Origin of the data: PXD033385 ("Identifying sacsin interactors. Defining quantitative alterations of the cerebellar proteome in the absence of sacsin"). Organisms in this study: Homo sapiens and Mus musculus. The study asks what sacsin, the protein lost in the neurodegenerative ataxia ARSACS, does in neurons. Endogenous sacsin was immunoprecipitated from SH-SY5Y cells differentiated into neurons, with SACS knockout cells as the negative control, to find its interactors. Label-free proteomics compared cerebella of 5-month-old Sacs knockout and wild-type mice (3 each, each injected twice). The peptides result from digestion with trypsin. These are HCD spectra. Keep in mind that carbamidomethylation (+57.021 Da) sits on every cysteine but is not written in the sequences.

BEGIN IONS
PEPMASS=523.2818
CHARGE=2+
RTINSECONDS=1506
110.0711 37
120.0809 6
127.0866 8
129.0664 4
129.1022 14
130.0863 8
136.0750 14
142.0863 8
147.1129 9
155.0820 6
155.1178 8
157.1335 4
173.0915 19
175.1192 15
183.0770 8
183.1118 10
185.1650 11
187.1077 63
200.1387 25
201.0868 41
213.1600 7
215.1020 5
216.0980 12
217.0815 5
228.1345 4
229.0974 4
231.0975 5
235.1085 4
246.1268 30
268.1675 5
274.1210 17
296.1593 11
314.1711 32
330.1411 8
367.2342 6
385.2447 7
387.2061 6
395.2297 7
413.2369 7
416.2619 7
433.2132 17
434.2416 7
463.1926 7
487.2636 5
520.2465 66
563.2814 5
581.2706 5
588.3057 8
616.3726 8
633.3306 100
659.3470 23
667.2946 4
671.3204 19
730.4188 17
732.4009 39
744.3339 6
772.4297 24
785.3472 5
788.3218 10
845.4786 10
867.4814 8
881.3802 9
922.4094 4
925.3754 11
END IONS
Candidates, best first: {"EALVISGSGGR": "90%"}
Mods: none
Mass error: -7.0 ppm
Intensity explained: 43%
Bonds covered: 6 of 10
Precursor neutral mass: 1044.549 Da
Peak labels: a2 = 173.09 | y1 = 175.12 | b2-H2O = 183.08 | int LV-CO = 185.17 | b2 = 201.09 | int LV = 213.16 | b3-H2O = 296.16 | b3 = 314.17 | a4 = 385.24 | b4-H2O = 395.23 | b4 = 413.24 | y5 = 433.21 | y6 = 520.25 | y7 = 633.33 | y8 = 732.40 | y9 = 845.48
Probably co-isolated: CLIATGGTPR, 2+, precursor 523.28. Ions: b2 = 274.12 | b3 = 387.21 | y5 = 487.26 | y6 = 588.31 | y7 = 659.35 | y8 = 772.43